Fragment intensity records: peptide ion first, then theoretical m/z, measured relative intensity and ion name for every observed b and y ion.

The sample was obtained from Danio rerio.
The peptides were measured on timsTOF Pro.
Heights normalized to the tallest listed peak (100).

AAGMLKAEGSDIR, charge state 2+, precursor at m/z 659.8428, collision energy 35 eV
BEGIN PEAKS
    200.103;15 b3
    288.203;100 y2
    331.143;28 b4
    403.230;3 y3
    444.228;26 b5
    490.262;8 y4
    547.283;11 y5
    572.323;6 b6
    643.360;25 b7
    676.326;33 y6
    747.363;68 y7
    772.402;9 b8
    829.424;3 b9
    875.458;34 y8
    916.456;6 b10
    988.542;8 y9
    1031.483;11 b11
    1119.583;2 y10
    1144.567;3 b12
    1176.604;5 y11
END PEAKS

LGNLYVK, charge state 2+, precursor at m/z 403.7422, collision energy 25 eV
BEGIN PEAKS
    246.181;37 y2
    285.156;16 b3
    398.240;33 b4
    409.245;87 y3
    522.329;47 y4
    636.372;6 y5
    660.372;18 b6
    693.393;100 y6
END PEAKS

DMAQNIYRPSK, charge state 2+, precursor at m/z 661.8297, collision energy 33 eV
BEGIN PEAKS
    247.075;69 b2
    318.112;39 b3
    331.198;54 y3
    446.170;51 b4
    487.299;50 y4
    560.213;90 b5
    650.362;100 y5
    673.297;13 b6
    763.446;27 y6
    877.489;84 y7
    992.462;14 b8
    1005.548;50 y8
END PEAKS